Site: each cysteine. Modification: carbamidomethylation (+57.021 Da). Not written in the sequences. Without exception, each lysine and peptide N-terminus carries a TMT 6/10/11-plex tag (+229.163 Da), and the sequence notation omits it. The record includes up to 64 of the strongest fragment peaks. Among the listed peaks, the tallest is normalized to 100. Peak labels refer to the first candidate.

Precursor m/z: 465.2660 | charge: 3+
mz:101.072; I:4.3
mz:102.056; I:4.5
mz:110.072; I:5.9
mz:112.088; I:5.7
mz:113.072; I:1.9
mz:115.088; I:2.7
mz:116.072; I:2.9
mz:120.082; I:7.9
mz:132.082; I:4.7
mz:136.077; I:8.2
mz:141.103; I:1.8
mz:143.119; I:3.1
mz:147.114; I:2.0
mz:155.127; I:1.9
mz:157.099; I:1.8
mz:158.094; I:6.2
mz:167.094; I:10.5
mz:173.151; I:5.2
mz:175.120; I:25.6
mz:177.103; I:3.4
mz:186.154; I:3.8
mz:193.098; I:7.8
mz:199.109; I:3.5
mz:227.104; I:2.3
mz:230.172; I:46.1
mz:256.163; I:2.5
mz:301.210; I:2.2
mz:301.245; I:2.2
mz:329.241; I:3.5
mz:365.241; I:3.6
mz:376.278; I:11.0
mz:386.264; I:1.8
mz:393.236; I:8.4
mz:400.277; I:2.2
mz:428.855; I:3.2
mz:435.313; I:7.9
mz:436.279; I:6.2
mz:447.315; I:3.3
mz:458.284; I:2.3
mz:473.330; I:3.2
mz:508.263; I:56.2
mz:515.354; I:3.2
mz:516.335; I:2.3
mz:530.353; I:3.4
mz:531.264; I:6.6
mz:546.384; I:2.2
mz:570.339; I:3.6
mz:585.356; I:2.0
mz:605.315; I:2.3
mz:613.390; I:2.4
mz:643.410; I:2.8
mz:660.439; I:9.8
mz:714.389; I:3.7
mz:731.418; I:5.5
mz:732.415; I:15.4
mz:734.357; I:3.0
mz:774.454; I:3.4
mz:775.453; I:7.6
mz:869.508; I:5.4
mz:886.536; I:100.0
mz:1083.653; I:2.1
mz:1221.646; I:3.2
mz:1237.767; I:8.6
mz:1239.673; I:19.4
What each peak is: 886.536 [y5] | 508.263 [b2] | 230.172 [intact tag] | 175.120 [y1] | 660.439 [y3] | 393.236 [b1] | 136.077 [Y immonium] | 158.094 [y1-NH3] | 112.088 [R-NH3 immonium] | 869.508 [y5-NH3] | 102.056 [E immonium] | 101.072 [Q immonium] | 365.241 [a1] | 199.109 [internal PE-CO] | 515.354 [y2-NH3] | 734.357 [b4] | 643.410 [y3-NH3] | 605.315 [b3] | 227.104 [internal PE]
Best match: YDPEQKR 0.95
PTMs: only the fixed ones | Chemical formula: C56[13C]8H102N14[15N]2O18 | Precursor error: -0.4 ppm | Bonds covered: 5 of 6 | Taxon: Cupriavidus necator | Order taken from the database: Q5-K6

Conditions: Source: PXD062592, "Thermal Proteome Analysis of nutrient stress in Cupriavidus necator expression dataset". The specimen is from Cupriavidus necator H16. Sample details: strain: H16; material: cells. Protein digestion was performed with trypsin. Run on Q Exactive. Fragment peaks have been charge-reduced to 1+ wherever their charge could be determined.